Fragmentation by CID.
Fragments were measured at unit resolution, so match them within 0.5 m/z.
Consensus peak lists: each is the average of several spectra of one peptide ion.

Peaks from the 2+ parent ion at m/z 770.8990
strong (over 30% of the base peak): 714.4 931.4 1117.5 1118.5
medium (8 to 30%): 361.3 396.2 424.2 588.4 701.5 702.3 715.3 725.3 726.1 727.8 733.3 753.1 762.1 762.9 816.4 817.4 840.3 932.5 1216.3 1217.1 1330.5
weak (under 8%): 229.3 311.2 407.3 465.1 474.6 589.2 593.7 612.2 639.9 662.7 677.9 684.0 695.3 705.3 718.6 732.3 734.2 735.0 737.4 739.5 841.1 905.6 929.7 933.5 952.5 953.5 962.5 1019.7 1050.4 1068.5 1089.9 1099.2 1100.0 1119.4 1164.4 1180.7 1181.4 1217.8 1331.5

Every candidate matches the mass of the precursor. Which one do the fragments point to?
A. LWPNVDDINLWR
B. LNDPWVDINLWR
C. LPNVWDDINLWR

Option C. A count of matched b and y ions gives 11 for A, 10 for B and 15 for C.

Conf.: 99%
Peak identities: y_2 (361.3), y_4 (588.4), y_5 (701.5), y_6 (816.4), y_7 (931.4), y_8 (1117.5), y_9 (1216.3), y_10 (1330.5), y_11^2+ (714.4), b_4 (424.2), b_6 (725.3), b_7 (840.3), b_10 (1180.7), b_4-17 (407.3), b_9-17 (1050.4), a_4 (396.2), precursor-18^2+ (762.1), y_6 isotope (817.4), y_7 isotope (932.5), y_8 isotope (1118.5), y_10 isotope (1331.5)